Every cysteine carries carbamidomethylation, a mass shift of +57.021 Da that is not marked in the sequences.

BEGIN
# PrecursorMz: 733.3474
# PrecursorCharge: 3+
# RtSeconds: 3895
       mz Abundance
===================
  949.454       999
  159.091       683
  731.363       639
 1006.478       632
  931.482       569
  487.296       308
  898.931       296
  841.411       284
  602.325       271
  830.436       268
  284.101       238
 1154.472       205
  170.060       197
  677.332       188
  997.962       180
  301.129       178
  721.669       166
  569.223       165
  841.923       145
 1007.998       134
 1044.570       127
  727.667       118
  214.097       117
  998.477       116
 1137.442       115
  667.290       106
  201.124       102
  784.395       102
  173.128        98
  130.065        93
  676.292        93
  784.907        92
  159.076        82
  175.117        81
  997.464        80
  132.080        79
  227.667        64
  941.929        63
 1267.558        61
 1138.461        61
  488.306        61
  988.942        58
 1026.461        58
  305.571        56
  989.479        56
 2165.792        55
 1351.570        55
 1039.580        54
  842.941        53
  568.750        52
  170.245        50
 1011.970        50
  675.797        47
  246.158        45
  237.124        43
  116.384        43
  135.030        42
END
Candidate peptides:
- WNTDNTLGTEITVEDQLAR plus a sodium ion in place of a proton (+21.982 Da), site not determined, probability 90%
From protein: Non-selective voltage-gated ion channel VDAC1 (VDAC1, P21796); Protein's organism: Homo sapiens; Observed mass: 2197.020 Da
What each peak is:
y17++: 949.454
imm. W: 159.091
y6: 731.363
y18++: 1006.478
y8: 931.482
y4: 487.296
y16++: 898.931
y15++: 841.411
y5: 602.325
y7: 830.436
b2-NH3: 284.101
b10: 1154.472
y12++: 677.332
y18-NH3++: 997.962
b2: 301.129
y9: 1044.570
p-NH3+++: 727.667
b10-NH3: 1137.442
internal TV: 201.124
y14++: 784.395
internal TV-CO: 173.128
internal GT: 159.076
y1: 175.117
y18-H2O++: 997.464
b11: 1267.558
b12-NH3: 1351.570
y2: 246.158

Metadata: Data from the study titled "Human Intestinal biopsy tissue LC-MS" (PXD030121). Material from Homo sapiens was analysed. Experimental condition: material: colon biopsy tissue; clinical group: severe ulcerative colitis; treatment: none (no infliximab history). The proteins were cleaved with trypsin. Which instrument and fragmentation? Orbitrap Exploris 480 and HCD.